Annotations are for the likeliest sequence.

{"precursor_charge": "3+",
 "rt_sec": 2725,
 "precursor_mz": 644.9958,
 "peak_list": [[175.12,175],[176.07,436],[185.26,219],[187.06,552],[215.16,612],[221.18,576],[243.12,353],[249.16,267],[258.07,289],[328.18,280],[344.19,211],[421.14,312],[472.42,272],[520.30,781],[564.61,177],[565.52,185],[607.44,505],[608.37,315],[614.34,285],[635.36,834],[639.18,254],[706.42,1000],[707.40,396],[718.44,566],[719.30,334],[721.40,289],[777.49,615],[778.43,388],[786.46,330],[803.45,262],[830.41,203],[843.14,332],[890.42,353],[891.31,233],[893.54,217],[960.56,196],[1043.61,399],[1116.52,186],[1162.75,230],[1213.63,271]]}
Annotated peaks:
706.42,y6+
635.36,y5+
520.30,y4+
777.49,y7+
221.18,a2+
607.44,y11++
1043.61,b9+
778.43,y7+ M+1
890.42,y8+
843.14,y15++
786.46,y14++
421.14,y3+
614.34,b11++
1213.63,y11+
249.16,b2+
639.18,parent-H2O+++
891.31,y8+ M+1
893.54,y16++
344.19,b3-H2O+
1116.52,y10+
175.12,y1+
Best candidate: FTLEKTPPELAADVMDR, probability 0.99
Modified residues: none; Chemical formula: C85H137N21O28S; Calculated mass: 1931.9663 Da; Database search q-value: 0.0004; From protein: Cell shape-determining protein MreB (mreB, B8I6P9); Location: 263-279; Residues whose order the peaks leave open: E4-T6, P8-E9, M15-D16

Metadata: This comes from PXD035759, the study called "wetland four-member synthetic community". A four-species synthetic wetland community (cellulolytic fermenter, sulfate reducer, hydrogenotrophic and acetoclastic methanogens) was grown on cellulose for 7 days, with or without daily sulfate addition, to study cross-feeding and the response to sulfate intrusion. Conditions of this sample: organism: Ruminiclostridium cellulolyticum + Desulfovibrio vulgaris + Methanospirillum hungatei + Methanosaeta concilii; strain: H10 + Hildenborough + JF-1 + GP6; material: cells (quad-culture cell pellet); medium: modified VM medium with 10 g/L cellulose. Cleaved with trypsin. The measurements used LTQ Orbitrap Elite as the mass spectrometer and HCD for fragmentation. Fragments were measured at unit resolution, so match them within 0.5 m/z.